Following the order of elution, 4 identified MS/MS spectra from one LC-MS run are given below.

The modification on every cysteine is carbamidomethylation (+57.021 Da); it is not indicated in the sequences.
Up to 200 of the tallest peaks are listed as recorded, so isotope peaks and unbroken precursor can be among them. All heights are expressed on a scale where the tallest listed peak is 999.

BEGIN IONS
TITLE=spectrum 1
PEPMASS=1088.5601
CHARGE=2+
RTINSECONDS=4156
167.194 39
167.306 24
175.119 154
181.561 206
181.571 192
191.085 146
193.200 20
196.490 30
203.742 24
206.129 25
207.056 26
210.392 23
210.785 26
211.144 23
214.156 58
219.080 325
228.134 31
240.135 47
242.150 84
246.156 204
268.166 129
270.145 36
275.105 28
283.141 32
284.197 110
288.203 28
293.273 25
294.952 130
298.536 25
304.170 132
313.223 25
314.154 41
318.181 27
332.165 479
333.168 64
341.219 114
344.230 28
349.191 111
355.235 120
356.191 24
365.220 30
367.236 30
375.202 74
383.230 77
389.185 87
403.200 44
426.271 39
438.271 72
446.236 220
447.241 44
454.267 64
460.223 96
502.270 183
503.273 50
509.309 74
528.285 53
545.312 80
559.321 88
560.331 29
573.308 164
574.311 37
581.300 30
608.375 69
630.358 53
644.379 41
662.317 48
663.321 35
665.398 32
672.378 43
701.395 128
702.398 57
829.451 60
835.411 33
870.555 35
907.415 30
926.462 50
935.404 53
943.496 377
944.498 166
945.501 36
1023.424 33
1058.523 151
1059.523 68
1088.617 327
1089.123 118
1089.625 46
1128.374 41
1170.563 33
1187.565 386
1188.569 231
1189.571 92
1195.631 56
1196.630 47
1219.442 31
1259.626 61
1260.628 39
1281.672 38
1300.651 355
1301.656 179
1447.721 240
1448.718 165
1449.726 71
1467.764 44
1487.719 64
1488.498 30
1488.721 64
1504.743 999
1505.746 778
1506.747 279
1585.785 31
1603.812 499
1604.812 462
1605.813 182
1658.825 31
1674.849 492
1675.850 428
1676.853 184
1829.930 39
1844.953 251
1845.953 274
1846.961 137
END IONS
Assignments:
mz,ion
175.12,y1
191.09,a2
214.16,K[+42.0106]A-CO internal
219.08,b2
228.13,AVG internal
242.15,K[+42.0106]A internal
246.16,y2
268.17,b3-CH4SO
284.20,IK[+42.0106] internal
304.17,a3
314.15,b3-H2O
318.18,GFI internal
332.17,b3
333.17,b3 isotope
341.22,K[+42.0106]AV internal
355.24,AIK[+42.0106] internal
375.20,y3
426.27,AIK[+42.0106]A internal
438.27,b4-CH4SO
446.24,y4
447.24,y4 isotope
502.27,b4
503.27,b4 isotope
509.31,b5-CH4SO
545.31,a5
559.32,y5
573.31,b5
574.31,b5 isotope
608.38,b6-CH4SO
630.36,y6
644.38,a6
665.40,b7-CH4SO
672.38,b6
701.40,y7
702.40,y7 isotope
829.45,y8
926.46,y9-NH3
943.50,y9
944.50,y9 isotope
945.50,y9 2nd isotope
1058.52,y10
1059.52,y10 isotope
1187.57,y11
1188.57,y11 isotope
1189.57,y11 2nd isotope
1300.65,y12
1301.66,y12 isotope
1447.72,y13
1448.72,y13 isotope
1449.73,y13 2nd isotope
1487.72,y14-NH3
1488.72,y14-NH3 isotope
1504.74,y14
1505.75,y14 isotope
1506.75,y14 2nd isotope
1603.81,y15
1604.81,y15 isotope
1605.81,y15 2nd isotope
1674.85,y16
1675.85,y16 isotope
1676.85,y16 2nd isotope
1844.95,y17
1845.95,y17 isotope
1846.96,y17 2nd isotope
Proposed sequence: M[+15.9949]AIK[+42.0106]AVGFIEDNQAAIAEAR, near certain, 99%

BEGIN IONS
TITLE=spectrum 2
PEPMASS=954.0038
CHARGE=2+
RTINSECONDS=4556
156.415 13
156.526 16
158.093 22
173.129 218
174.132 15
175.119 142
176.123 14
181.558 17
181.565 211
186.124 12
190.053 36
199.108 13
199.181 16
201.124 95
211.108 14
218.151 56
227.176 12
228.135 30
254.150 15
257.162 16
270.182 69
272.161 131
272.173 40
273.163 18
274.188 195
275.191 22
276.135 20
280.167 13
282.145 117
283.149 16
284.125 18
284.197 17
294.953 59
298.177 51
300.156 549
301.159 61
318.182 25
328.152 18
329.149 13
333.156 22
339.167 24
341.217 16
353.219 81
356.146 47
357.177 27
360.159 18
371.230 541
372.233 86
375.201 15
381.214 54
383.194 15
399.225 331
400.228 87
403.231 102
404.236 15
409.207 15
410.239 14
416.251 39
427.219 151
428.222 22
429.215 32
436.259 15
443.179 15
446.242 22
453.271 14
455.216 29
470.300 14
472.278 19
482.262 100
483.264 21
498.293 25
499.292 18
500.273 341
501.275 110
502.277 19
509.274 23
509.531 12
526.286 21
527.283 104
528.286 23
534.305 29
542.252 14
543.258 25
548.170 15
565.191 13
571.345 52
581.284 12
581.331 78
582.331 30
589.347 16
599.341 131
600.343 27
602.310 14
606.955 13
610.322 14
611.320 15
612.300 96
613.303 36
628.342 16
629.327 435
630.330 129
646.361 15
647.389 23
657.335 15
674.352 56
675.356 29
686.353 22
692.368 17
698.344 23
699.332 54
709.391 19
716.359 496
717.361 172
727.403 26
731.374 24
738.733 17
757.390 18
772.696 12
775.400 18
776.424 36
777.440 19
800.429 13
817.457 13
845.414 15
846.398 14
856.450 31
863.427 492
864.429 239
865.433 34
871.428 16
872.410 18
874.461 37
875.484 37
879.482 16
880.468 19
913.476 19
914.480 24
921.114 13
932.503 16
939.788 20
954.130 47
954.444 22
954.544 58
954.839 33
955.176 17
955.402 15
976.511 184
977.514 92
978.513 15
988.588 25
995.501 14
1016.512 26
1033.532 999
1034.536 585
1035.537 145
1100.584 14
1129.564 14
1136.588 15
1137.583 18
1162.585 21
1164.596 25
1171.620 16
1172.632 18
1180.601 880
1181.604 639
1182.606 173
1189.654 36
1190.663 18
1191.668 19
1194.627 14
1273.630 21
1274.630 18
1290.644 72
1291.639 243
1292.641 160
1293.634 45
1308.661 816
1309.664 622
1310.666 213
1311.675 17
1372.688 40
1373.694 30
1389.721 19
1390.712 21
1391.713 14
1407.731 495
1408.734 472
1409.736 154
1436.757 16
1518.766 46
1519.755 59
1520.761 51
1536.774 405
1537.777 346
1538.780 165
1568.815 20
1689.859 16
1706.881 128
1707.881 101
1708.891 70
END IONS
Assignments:
mz,ion
158.09,y1-NH3
173.13,a2
174.13,a2 isotope
175.12,y1
176.12,y1 isotope
201.12,b2
228.14,VQ internal
257.16,y2-NH3
270.18,VK[+42.0106] internal
272.16,K[+42.0106]E-CO internal
273.16,K[+42.0106]E-CO internal isotope
274.19,y2
275.19,y2 isotope
276.14,QF internal
282.15,K[+42.0106]E-H2O internal
283.15,K[+42.0106]E-H2O internal isotope
300.16,K[+42.0106]E internal
301.16,K[+42.0106]E internal isotope
318.18,FGL internal
333.16,QFG internal
339.17,EVQ-H2O internal
353.22,b3-H2O
356.15,PEE internal
357.18,EVQ internal
371.23,b3
372.23,b3 isotope
375.20,VQF internal
381.21,VK[+42.0106]E-H2O internal
399.23,VK[+42.0106]E internal
400.23,VK[+42.0106]E internal isotope
403.23,y3
404.24,y3 isotope
443.18,SPEE internal
446.24,QFGL internal
455.22,PEEV internal
472.28,a4
482.26,b4-H2O
483.26,b4-H2O isotope
498.29,VK[+42.0106]EV internal
500.27,b4
501.28,b4 isotope
502.28,b4 2nd isotope
527.28,K[+42.0106]EVQ internal
528.29,K[+42.0106]EVQ internal isotope
571.35,a5
581.33,b5-H2O
582.33,b5-H2O isotope
599.34,b5
600.34,b5 isotope
611.32,y5-H2O
612.30,y5-NH3
613.30,y5-NH3 isotope
629.33,y5
630.33,y5 isotope
698.34,y6-H2O
699.33,y6-NH3
709.39,b6-H2O
716.36,y6
717.36,y6 isotope
727.40,b6
845.41,y7-H2O
846.40,y7-NH3
856.45,b7-H2O
863.43,y7
864.43,y7 isotope
865.43,y7 2nd isotope
874.46,b7
913.48,b8-H2O
976.51,y8
977.51,y8 isotope
978.51,y8 2nd isotope
1016.51,y9-NH3
1033.53,y9
1034.54,y9 isotope
1035.54,y9 2nd isotope
1162.59,y10-H2O
1180.60,y10
1181.60,y10 isotope
1182.61,y10 2nd isotope
1290.64,y11-H2O
1291.64,y11-NH3
1292.64,y11-NH3 isotope
1293.63,y11-NH3 2nd isotope
1308.66,y11
1309.66,y11 isotope
1310.67,y11 2nd isotope
1311.68,y11 3rd isotope
1389.72,y12-H2O
1390.71,y12-NH3
1391.71,y12-NH3 isotope
1407.73,y12
1408.73,y12 isotope
1409.74,y12 2nd isotope
1518.77,y13-H2O
1519.76,y13-NH3
1520.76,y13-NH3 isotope
1536.77,y13
1537.78,y13 isotope
1538.78,y13 2nd isotope
1689.86,y14-NH3
1706.88,y14
1707.88,y14 isotope
1708.89,y14 2nd isotope
Proposed sequence: TVK[+42.0106]EVQFGLFSPEEVR, near certain, 99%

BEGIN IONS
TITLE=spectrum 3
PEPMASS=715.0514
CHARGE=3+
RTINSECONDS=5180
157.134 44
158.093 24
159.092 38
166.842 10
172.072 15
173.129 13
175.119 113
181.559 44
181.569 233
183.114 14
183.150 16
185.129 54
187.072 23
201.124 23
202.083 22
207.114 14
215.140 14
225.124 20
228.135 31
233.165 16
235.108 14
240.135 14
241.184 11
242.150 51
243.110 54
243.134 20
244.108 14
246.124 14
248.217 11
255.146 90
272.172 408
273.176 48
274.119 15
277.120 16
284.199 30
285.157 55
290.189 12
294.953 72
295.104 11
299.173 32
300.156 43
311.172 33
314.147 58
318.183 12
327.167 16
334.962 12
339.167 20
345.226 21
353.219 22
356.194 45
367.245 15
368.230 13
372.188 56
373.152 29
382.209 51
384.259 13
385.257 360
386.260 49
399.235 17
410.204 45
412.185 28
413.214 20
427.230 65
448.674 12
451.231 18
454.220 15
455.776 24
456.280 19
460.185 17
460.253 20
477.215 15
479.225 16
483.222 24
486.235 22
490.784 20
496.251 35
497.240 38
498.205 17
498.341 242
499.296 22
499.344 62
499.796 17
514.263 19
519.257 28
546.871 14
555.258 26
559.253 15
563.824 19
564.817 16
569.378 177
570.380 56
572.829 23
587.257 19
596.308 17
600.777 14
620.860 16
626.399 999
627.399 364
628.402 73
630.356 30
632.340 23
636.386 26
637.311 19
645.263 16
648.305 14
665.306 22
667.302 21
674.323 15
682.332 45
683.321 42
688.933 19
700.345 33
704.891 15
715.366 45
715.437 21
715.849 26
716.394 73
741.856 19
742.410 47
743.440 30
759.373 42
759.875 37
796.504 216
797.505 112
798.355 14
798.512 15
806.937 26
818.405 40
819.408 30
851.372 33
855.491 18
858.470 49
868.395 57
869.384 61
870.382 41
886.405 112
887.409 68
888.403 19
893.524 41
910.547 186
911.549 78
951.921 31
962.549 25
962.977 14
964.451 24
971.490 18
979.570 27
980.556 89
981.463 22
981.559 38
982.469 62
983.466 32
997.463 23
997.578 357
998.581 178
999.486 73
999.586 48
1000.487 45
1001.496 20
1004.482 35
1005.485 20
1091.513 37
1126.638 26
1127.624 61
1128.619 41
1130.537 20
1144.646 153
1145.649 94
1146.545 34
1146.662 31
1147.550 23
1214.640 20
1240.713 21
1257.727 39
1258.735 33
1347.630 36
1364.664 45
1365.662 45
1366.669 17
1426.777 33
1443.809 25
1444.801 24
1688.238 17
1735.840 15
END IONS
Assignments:
mz,ion
157.13,a2
158.09,y1-NH3
159.09,imm W
172.07,GN internal
175.12,y1
185.13,b2
187.07,GE internal
202.08,SN internal
207.11,FS-CO internal
215.14,EL-CO internal
225.12,EL-H2O internal
228.14,K[+42.0106]G internal
235.11,FS internal
242.15,b3
243.11,AGN internal
243.13,EL internal
244.11,WG internal
246.12,SW-CO internal
255.15,y2-NH3
272.17,y2
273.18,y2 isotope
274.12,SW internal
285.16,NK[+42.0106] internal
299.17,K[+42.0106]GA internal
300.16,GEL internal
314.15,AGNA internal
339.17,b4-NH3
356.19,b4
367.25,y3-H2O
368.23,y3-NH3
372.19,SNK[+42.0106] internal
373.15,WGE internal
385.26,y3
386.26,y3 isotope
399.24,a5
410.20,b5-NH3
413.21,NK[+42.0106]GA internal
427.23,b5
455.78,y8++
456.28,y8++ isotope
460.19,SWGE internal
486.24,WGEL internal
490.78,y9-NH3++
496.25,b6-H2O
497.24,b6-NH3
498.34,y4
499.30,y9++
499.34,y4 isotope
499.80,y9++ isotope
514.26,b6
519.26,FSNK[+42.0106] internal
563.82,y10-H2O++
569.38,y5
570.38,y5 isotope
572.83,y10++
620.86,y11-NH3++
626.40,y6
627.40,y6 isotope
628.40,y6 2nd isotope
682.33,b7-H2O
683.32,b7-NH3
700.35,b7
759.37,b14++
759.88,b14++ isotope
796.50,y7
797.51,y7 isotope
798.51,y7 2nd isotope
806.94,y14-NH3++
868.40,b9-H2O
869.38,b9-NH3
870.38,b9-NH3 isotope
886.41,b9
887.41,b9 isotope
893.52,y8-NH3
910.55,y8
911.55,y8 isotope
971.49,y18-NH3++
979.57,y9-H2O
980.56,y9-NH3
981.56,y9-NH3 isotope
982.47,b10-NH3
983.47,b10-NH3 isotope
997.58,y9
998.58,y9 isotope
999.49,b10
999.59,y9 2nd isotope
1000.49,b10 isotope
1001.50,b10 2nd isotope
1126.64,y10-H2O
1127.62,y10-NH3
1128.62,y10-NH3 isotope
1144.65,y10
1145.65,y10 isotope
1146.55,b11
1146.66,y10 2nd isotope
1147.55,b11 isotope
1240.71,y11-NH3
1257.73,y11
1258.74,y11 isotope
1347.63,b13
1426.78,y13-NH3
1443.81,y13
1444.80,y13 isotope
Proposed sequence: LAGNASWGELFSNK[+42.0106]GAILPR, near certain, 99%

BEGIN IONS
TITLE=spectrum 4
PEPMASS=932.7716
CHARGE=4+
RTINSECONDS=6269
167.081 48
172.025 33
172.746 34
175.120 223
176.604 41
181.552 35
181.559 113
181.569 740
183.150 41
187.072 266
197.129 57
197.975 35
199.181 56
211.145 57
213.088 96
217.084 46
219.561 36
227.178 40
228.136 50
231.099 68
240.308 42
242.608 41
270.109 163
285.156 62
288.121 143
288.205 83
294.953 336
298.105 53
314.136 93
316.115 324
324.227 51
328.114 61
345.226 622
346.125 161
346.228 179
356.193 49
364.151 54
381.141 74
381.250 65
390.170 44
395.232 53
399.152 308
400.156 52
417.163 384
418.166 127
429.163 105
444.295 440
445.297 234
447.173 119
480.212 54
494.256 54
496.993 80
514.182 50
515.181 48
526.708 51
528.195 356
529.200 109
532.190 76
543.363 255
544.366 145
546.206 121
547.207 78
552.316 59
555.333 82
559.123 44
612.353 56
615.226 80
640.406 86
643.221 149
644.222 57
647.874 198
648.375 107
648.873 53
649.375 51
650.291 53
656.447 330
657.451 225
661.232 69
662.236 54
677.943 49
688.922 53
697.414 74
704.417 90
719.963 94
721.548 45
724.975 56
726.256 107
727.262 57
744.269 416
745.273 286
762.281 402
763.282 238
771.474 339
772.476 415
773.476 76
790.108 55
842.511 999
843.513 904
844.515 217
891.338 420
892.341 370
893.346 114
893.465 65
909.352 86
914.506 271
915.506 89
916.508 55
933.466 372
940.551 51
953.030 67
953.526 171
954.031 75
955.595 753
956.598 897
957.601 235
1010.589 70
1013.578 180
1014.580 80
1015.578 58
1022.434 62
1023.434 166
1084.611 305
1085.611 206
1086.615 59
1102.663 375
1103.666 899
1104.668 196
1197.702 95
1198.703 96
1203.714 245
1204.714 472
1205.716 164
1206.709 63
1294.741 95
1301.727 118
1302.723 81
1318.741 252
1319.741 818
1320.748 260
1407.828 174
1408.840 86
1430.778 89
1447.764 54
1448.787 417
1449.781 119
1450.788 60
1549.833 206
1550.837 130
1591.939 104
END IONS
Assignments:
mz,ion
175.12,y1
199.18,a2
227.18,b2
381.25,b4-H2O
640.41,b6
704.42,y12++
914.51,y7
915.51,y7 isotope
916.51,y7 2nd isotope
953.03,y17++
1010.59,b10
1013.58,y8
1014.58,y8 isotope
1015.58,y8 2nd isotope
1084.61,y9
1085.61,y9 isotope
1086.62,y9 2nd isotope
1197.70,y10
1198.70,y10 isotope
1294.74,b13
1407.83,y12
1408.84,y12 isotope
1591.94,y14
Proposed sequence: ILATLQGLEAVNAVLESTPDTPSPLIAVNENK[+42.0106]IVR, very likely, 90%

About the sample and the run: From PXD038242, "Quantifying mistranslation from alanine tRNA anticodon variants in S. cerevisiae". This sample is of Saccharomyces cerevisiae origin. For digestion, trypsin was used. The mass spectrometer used was Orbitrap Eclipse, with HCD as the fragmentation method.